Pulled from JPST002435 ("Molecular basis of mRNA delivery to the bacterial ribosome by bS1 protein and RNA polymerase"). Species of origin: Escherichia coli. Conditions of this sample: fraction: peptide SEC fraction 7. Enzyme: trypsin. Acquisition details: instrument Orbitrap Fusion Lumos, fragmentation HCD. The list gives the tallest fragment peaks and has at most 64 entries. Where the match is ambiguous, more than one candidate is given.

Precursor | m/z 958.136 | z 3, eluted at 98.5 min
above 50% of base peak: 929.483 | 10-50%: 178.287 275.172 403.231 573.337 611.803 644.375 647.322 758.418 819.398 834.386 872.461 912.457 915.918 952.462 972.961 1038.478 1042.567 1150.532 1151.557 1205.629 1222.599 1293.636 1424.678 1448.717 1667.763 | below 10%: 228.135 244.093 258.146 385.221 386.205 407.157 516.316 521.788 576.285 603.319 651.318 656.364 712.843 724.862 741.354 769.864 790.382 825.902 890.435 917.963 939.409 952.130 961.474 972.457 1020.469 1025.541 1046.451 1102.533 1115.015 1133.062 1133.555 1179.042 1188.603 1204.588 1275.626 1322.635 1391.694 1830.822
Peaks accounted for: 275.172 -> y2; 403.231 -> y3; 516.316 -> y4; 573.337 -> y5; 644.375 -> y6; 758.418 -> y7; 872.461 -> y8; 929.483 -> y9; 1042.567 -> y10; 521.788 -> y10++; 1205.629 -> y11; 603.319 -> y11++; 1391.694 -> y13; 1448.717 -> y14; 724.862 -> y14++; 790.382 -> y15++; 825.902 -> y16++; 917.963 -> y18++; 651.318 -> b6; 939.409 -> b8; 1038.478 -> b9; 1151.557 -> b10; 1222.599 -> b11; 1293.636 -> b12; 1424.678 -> b13; 1667.763 -> b16; 1830.822 -> b17; 258.146 -> y2-NH3; 385.221 -> y3-H2O; 386.205 -> y3-NH3; 912.457 -> y9-NH3; 1025.541 -> y10-NH3; 1188.603 -> y11-NH3; 1102.533 -> y21-H2O++; 1020.469 -> b9-H2O; 1133.555 -> b10-H2O; 1204.588 -> b11-H2O; 1275.626 -> b12-H2O; 952.130 -> precursor-H2O+++; 952.462 -> precursor-NH3+++; 228.135 -> internal QV; 244.093 -> internal GGE; 407.157 -> internal GGEY
Hits:
#1 YSVGMLC(cam)QVLAAMGGEYLGNNAGLQQK, 0.99
Calculated mass: 2871.3718 Da; Share of listed intensity explained: 73%; Cleavages seen: 18 of 26; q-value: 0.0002; Protein match: Uncharacterized protein YffS (yffS, P76550); Observed mass: 2871.386 Da